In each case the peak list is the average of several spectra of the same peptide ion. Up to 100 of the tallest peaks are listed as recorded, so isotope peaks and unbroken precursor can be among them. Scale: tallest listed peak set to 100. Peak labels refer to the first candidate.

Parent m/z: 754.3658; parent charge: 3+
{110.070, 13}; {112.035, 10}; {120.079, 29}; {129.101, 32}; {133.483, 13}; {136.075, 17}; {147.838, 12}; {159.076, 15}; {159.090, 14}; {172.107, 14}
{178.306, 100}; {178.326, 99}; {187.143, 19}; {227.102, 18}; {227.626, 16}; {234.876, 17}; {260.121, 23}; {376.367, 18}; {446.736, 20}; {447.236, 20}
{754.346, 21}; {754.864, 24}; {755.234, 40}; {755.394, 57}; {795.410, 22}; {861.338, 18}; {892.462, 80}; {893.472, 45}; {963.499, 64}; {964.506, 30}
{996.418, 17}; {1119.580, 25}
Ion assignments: imm. F at 120.08; y1-H2O at 129.10; b2 at 159.08; b3 at 260.12; y8 2+ at 446.74; y8 2+ 13C at 447.24; precursor 3+ at 754.35; y7 at 795.41; y8 at 892.46; y8 13C at 893.47; y9 at 963.50; y9 13C at 964.51; y11 at 1119.58
Putative IDs:
1. TGTLFAM[+15.9949]EQM[+15.9949]GVAPDLTTFAK (0.90)
Bond coverage: 6 of 20
From protein: 4-aminobutyrate aminotransferase GabT (gabT, P22256)

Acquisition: The analysed material came from Escherichia coli. Method used for fragmentation: HCD.